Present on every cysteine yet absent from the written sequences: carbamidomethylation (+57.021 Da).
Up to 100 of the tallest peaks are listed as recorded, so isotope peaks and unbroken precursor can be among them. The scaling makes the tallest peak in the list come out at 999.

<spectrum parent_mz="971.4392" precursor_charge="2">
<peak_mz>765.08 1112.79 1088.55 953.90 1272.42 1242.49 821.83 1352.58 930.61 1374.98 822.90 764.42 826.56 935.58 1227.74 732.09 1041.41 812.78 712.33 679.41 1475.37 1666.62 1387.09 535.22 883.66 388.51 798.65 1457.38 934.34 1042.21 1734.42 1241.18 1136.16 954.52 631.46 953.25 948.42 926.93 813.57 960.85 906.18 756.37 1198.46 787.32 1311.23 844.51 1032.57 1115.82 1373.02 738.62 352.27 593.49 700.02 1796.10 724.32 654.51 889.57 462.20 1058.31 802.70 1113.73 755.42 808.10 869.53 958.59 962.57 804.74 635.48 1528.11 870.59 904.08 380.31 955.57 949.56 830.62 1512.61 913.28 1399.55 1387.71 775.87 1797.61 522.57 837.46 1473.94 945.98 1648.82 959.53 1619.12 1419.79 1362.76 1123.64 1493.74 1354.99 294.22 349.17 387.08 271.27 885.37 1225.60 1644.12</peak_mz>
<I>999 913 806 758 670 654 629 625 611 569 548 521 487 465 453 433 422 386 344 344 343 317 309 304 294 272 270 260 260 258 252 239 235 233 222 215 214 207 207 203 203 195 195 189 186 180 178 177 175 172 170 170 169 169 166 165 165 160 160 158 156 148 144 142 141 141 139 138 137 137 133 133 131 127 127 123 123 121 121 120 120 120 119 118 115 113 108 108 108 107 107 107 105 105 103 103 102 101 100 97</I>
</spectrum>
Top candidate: WLDASQEASKEEYEEK
Certainty: 99%
Modifications: none | Chemical formula: C84H124N20O33 | Matched intensity: 20% | Backbone bonds with an ion: 7 of 15 | Source protein: Transcriptional coregulator SSA1 (M408DRAFT_14736, A0A0C2X286) | Position in protein: 578-593 | Stretches of unproven order: W1-D3, A4-E7, Y13-E15
Interpreted peaks:
y13++: 764.42
a7: 802.70
y6: 826.56
b7: 830.62
b8-H2O: 883.66
y7: 954.52
y7 M+1: 955.57
precursor-H2O++: 962.57
y8: 1041.41
y8 M+1: 1042.21
y9: 1112.79
y9 M+1: 1113.73
b11-H2O: 1227.74
b12: 1374.98
b14-H2O: 1648.82
b15: 1796.10

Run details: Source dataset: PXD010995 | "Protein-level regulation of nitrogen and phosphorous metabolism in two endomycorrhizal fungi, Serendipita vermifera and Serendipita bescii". The sample was obtained from Serendipita vermifera MAFF 305830. Conditions of this sample: method: 2D LC-MS/MS, LTQ Orbitrap. The digestion used trypsin. Fragments were measured at unit resolution, so match them within 0.5 m/z.